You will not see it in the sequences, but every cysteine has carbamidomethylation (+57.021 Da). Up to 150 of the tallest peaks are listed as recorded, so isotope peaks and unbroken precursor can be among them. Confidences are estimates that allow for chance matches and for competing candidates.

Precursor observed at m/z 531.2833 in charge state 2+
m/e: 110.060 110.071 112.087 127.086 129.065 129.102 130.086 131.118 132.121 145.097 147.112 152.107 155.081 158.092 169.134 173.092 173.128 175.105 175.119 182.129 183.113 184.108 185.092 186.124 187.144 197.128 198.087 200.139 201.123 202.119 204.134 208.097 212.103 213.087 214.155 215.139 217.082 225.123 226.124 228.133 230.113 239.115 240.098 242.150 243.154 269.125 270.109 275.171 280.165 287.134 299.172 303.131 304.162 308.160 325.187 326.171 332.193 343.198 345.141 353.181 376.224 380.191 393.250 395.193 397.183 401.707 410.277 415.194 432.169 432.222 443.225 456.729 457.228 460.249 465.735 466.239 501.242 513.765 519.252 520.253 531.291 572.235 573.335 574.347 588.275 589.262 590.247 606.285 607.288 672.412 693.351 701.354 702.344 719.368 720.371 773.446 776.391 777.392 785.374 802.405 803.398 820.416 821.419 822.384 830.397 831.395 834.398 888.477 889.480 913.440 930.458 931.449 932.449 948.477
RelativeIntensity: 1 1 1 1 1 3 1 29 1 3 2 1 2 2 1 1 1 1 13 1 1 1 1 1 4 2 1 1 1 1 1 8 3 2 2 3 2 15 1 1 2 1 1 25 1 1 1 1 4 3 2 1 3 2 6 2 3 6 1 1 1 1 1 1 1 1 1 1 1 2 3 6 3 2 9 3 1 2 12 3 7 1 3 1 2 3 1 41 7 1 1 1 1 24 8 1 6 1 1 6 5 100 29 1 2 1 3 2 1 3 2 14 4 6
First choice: LQTLSSQER
Posterior probability: 99%
PTMs: none
Formula: C43H76N14O17
Precursor mass error: +0.7 ppm
Bonds covered: 8 of 8
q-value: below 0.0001
Taxon: Solanum lycopersicum
Order taken from the database: none
Peak identities:
- y(7), 820.416
- y(5), 606.285
- y(7) isotope, 821.419
- b(2), 242.150
- y(6), 719.368
- b(2)-NH3, 225.123
- y(8)-NH3, 931.449
- y(1), 175.119
- y(4), 519.252
- y(8)-H2O++, 465.735
- y(6) isotope, 720.371
- y(5) isotope, 607.288
- b(3)-H2O, 325.187
- b(3), 343.198
- y(8), 948.477
- y(7)-H2O, 802.405
- y(8)-NH3 isotope, 932.449
- internal-TL-CO, 187.144
- y(4) isotope, 520.253
- internal-QT-H2O, 212.103
- y(2), 304.162
- y(5)-NH3, 589.262
- y(2)-NH3, 287.134
- y(8)-H2O++ isotope, 466.239
- internal-TL, 215.139
- y(3), 432.222
- y(1)-NH3, 158.092
- internal-QT, 230.113
- y(5)-H2O, 588.275
- y(8)-H2O, 930.458
- b(3)-NH3, 326.171
- a(2), 214.155
- internal-TL-H2O, 197.128
- y(7)-H2O++, 401.707
- b(2) isotope, 243.154
- y(6)-NH3, 702.344
- y(3)-NH3, 415.194
- internal-LS-CO, 173.128
- y(6)-H2O, 701.354
- b(2)-NH3 isotope, 226.124
- internal-LS-H2O, 183.113
- internal-LS, 201.123
- Imm-R-NH3, 112.087
- internal-SQE, 345.141
- internal-SSQ, 303.131
- internal-QT-CO, 202.119
- y(4)-H2O, 501.242

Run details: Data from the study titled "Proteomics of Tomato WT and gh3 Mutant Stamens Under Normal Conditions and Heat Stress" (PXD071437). The sample material stems from Solanum lycopersicum. Sample details: strain: Micro-Tom; material: stamens from 10 mm floral buds. Protein digestion was performed with trypsin. Note that the instrument was Q Exactive.